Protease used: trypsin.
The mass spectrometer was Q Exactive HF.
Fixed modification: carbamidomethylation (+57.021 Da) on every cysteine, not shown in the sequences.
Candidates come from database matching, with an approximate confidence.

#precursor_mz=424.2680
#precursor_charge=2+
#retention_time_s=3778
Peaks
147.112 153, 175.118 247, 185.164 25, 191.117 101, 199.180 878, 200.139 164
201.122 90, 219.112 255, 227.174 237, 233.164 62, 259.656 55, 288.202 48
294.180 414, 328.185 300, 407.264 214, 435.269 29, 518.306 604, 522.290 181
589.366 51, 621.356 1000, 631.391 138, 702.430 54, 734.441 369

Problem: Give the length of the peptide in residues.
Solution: The peptide is 7 residues long.

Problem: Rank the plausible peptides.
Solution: LLVN[Deamidated]IFK
ID confidence: near certain, 99%

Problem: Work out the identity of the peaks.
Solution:
* 621.356 = y5+
* 199.180 = a2+
* 294.180 = y2+
* 734.441 = y6+
* 328.185 = internal LVN[Deamidated]
* 227.174 = b2+
* 407.264 = y3+
* 522.290 = y4+
* 147.112 = y1+

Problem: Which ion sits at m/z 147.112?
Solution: Peak m/z 147.112 -> y1+: the last residue (K), charge 1+.